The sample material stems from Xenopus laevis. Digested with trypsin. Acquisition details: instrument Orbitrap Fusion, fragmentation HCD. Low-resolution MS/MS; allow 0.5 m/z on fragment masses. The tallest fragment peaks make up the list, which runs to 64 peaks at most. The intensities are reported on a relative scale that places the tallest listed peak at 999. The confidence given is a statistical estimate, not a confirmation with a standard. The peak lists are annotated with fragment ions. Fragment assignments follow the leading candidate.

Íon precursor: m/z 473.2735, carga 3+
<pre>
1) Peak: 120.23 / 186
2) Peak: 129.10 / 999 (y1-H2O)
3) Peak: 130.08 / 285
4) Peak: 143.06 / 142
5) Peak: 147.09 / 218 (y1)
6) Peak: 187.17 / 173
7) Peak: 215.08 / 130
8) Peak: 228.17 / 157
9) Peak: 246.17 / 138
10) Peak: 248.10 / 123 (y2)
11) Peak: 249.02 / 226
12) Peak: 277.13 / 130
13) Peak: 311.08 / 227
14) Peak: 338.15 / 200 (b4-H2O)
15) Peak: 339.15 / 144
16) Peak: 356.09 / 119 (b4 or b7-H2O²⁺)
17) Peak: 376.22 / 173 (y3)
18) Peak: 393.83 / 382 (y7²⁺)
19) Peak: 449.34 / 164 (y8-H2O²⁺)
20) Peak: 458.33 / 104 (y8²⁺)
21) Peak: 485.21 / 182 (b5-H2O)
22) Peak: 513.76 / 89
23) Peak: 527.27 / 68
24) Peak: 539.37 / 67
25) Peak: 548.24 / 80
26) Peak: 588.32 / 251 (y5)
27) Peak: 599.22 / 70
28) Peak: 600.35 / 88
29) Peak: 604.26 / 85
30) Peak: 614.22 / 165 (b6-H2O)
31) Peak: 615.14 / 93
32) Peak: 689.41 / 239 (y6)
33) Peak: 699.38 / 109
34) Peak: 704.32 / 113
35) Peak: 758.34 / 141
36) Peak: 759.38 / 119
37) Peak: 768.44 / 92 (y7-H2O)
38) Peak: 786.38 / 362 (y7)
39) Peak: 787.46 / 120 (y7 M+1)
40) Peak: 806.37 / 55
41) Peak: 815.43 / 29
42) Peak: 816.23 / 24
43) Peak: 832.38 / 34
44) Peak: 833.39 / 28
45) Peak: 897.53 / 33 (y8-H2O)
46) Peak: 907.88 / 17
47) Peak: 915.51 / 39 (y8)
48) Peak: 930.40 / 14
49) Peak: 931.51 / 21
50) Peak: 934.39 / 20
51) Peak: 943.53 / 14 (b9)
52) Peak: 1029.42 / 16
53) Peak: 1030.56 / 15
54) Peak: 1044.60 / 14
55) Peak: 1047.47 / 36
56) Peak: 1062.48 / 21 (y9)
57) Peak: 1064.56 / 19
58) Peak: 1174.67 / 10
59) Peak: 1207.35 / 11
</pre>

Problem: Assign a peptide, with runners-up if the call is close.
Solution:
* QAGVFEPTLVKTK: 99%